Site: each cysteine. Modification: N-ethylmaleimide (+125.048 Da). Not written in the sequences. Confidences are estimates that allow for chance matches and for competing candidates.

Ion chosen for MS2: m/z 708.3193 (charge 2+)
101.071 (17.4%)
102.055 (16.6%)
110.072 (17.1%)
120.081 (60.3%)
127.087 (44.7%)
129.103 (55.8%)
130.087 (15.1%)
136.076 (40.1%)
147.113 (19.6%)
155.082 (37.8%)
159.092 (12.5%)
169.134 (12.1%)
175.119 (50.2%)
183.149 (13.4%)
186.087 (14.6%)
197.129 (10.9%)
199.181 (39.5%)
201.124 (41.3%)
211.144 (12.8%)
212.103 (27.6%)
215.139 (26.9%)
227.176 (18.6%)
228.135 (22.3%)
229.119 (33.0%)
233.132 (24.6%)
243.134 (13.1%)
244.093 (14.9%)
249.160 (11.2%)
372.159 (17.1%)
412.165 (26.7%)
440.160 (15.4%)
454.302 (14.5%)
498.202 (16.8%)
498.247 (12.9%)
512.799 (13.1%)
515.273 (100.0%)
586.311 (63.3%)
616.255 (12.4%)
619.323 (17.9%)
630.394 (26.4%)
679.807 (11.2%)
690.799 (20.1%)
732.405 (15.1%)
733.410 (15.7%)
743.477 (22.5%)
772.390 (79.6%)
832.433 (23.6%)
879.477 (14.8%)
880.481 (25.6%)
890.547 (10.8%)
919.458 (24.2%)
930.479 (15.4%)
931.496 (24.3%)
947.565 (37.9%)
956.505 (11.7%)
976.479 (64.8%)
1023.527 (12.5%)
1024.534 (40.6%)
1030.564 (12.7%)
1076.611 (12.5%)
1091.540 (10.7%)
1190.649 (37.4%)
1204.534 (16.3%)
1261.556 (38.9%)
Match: GPGCGFWAPGWR (confidence 99%)
Formula: C67H86N18O15S | Mass error: -0.0 ppm | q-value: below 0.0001 | Protein: Pre-mRNA-processing-splicing factor 8 (Prp8, A1Z8U0) | Position in protein: 684-695 | Organism: Drosophila melanogaster | Neutral mass: 1414.624 Da
Fragment matches:
ion	m/z
immonium F	120.081
a2	127.087
b2	155.082
immonium W	159.092
y1	175.119
b3	212.103
a4	412.165
b4	440.160
y4-NH3	498.247
y4	515.273
y5	586.311
y11²⁺	679.807
y6	772.390
y7	919.458
y8	976.479
y9	1204.534
y10	1261.556
Further peaks fit a co-eluting peptide: ELM(+15.99)GSFLLEMAR, 2+, precursor 706.85. Ions: b2 243.134, y5 619.323, y6 732.405, y7 879.477, y9 1023.527

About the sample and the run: Source species: Drosophila melanogaster. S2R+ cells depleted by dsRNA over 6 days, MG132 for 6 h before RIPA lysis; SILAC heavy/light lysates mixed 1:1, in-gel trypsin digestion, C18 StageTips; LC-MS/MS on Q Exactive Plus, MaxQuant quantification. Recorded for this sample: strain: S2R+; material: cells; genotype: control knockdown (lacZ dsRNA). Proteolytic enzyme: trypsin. Spectra were recorded on Q Exactive Plus using HCD fragmentation.